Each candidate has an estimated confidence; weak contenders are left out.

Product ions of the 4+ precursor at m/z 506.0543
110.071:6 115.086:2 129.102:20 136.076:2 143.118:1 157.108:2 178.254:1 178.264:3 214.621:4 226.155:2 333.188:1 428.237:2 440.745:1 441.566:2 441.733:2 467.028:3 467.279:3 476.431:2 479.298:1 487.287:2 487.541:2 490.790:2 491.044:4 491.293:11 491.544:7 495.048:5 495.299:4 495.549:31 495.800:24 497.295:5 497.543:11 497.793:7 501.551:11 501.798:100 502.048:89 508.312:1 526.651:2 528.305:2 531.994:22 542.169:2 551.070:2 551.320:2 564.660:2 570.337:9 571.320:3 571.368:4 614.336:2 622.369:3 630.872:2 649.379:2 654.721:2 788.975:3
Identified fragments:
157.11 → b2++
214.62 → b3++
333.19 → y3
428.24 → b3
440.75 → b8++
467.03 → y18++++
467.28 → y18++++ isotope
501.55 → precursor-H2O++++
501.80 → precursor-NH3++++
502.05 → precursor-NH3++++ isotope
508.31 → y15+++
531.99 → y16+++
570.34 → y17+++
571.37 → y11++
614.34 → y6-NH3
622.37 → y18+++
630.87 → b12-NH3++
788.98 → y16-NH3++
Sequences that fit:
1. RRDAPAGRKVGLIAARRTG (good)
Modifications: none
Chemical formula: C84H153N35O23
Mass error: +0.1 ppm
Bond coverage: 6 of 18
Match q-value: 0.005
Protein match: Large ribosomal subunit protein uL2 (RPL8, P62917)
Protein positions: 226-244
Observed mass: 2020.188 Da

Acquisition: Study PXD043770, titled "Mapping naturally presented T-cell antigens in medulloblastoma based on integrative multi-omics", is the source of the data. Origin (species): Homo sapiens. A protease was not used on the sample before the peptides were measured. Mass spectrometer Orbitrap Fusion Lumos, fragmentation HCD.